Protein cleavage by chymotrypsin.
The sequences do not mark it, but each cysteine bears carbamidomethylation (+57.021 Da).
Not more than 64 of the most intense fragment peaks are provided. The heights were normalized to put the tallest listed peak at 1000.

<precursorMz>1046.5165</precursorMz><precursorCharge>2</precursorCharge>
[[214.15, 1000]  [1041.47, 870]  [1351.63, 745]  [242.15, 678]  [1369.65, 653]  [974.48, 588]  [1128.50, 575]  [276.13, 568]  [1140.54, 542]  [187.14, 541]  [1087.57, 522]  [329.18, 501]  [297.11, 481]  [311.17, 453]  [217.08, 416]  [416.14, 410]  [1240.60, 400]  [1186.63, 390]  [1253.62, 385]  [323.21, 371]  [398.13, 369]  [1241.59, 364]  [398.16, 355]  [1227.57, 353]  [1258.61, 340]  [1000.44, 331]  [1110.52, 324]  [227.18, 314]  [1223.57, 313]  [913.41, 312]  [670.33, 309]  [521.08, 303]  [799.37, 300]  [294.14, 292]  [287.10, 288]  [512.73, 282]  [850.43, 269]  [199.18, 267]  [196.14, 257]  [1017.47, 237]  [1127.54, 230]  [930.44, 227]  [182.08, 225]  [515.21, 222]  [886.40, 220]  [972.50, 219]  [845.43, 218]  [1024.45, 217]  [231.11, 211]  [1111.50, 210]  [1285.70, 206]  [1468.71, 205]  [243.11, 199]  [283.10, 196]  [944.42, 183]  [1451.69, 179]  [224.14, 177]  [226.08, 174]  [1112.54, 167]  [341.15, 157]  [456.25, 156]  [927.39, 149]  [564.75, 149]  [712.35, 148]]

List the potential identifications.
QISPPKTDMENQVIITDY
Confidence: 0.99

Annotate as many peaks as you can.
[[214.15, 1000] [a2]  [1041.47, 870] [?]  [1351.63, 745] [b12-H2O]  [242.15, 678] [b2]  [1369.65, 653] [b12]  [974.48, 588] [?]  [1128.50, 575] [?]  [276.13, 568] [?]  [1140.54, 542] [?]  [187.14, 541] [?]  [1087.57, 522] [?]  [329.18, 501] [b3]  [297.11, 481] [y2]  [311.17, 453] [b3-H2O]  [217.08, 416] [?]  [416.14, 410] [?]  [1240.60, 400] [?]  [1186.63, 390] [?]  [1253.62, 385] [?]  [323.21, 371] [int(PPK)]  [398.13, 369] [?]  [1241.59, 364] [b11]  [398.16, 355] [y3]  [1227.57, 353] [?]  [1258.61, 340] [?]  [1000.44, 331] [?]  [1110.52, 324] [b10-NH3]  [227.18, 314] [?]  [1223.57, 313] [b11-H2O]  [913.41, 312] [?]  [670.33, 309] [int(PPKTDM)]  [521.08, 303] [?]  [799.37, 300] [?]  [294.14, 292] [?]  [287.10, 288] [?]  [512.73, 282] [?]  [850.43, 269] [b8-NH3]  [199.18, 267] [?]  [196.14, 257] [?]  [1017.47, 237] [?]  [1127.54, 230] [b10]  [930.44, 227] [?]  [182.08, 225] [y1]  [515.21, 222] [?]  [886.40, 220] [?]  [972.50, 219] [?]  [845.43, 218] [?]  [1024.45, 217] [?]  [231.11, 211] [?]  [1111.50, 210] [?]  [1285.70, 206] [?]  [1468.71, 205] [b13]  [243.11, 199] [?]  [283.10, 196] [?]  [944.42, 183] [?]  [1451.69, 179] [b13-NH3]  [224.14, 177] [b2-H2O]  [226.08, 174] [?]  [1112.54, 167] [?]  [341.15, 157] [?]  [456.25, 156] [?]  [927.39, 149] [?]  [564.75, 149] [?]  [712.35, 148] [?]]